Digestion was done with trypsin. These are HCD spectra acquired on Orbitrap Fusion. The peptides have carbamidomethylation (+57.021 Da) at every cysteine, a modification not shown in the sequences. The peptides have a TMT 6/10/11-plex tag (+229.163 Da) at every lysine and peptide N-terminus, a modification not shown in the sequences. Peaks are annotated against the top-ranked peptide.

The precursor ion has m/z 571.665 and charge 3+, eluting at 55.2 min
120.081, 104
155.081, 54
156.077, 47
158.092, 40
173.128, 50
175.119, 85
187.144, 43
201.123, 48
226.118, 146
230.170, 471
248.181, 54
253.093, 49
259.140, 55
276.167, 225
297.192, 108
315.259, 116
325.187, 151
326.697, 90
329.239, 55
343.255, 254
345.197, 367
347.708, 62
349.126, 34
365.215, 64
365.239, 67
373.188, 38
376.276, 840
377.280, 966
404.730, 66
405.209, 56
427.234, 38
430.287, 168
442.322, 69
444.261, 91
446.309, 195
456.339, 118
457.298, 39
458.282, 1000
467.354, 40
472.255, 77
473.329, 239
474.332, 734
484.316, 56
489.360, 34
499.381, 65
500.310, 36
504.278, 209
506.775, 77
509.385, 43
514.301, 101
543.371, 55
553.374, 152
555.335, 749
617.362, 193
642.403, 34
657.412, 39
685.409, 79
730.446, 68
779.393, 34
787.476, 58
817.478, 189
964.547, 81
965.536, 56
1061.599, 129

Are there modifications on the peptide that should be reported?
None to report.

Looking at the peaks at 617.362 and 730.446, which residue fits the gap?
The gap amounts to 113.084; the matching residue is leucine or isoleucine (L/I) at residue mass 113.084.

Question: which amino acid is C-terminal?
Arginine, R.

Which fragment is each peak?
- y1 +R, 175.119
- y2 +T, 276.167
- y3 +E, 405.209
- y4 +V, 504.278
- y5 +I, 617.362
- y6 +L, 730.446
- y7 +S, 817.478
- y8 +F, 964.547
- y9 +P, 1061.599
- b1 +L, 343.255
- b2 +D, 458.282
- b3 +P, 555.335
- y1-NH3, 158.092
- y2-NH3, 259.140
- b7-H2O, 965.536
- a1, 315.259
- a2, 430.287
- F immonium, 120.081
- whole tag, 230.170

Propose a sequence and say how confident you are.
LDPPPFSLIVETR, confident, 99%

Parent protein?
Synaptojanin-1 (Synj1, Q62910), residues 13 to 25.

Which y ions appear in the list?
y1, y2, y3, y4, y5, y6, y7, y8 and y9.

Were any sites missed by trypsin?
Missed cleavages: none.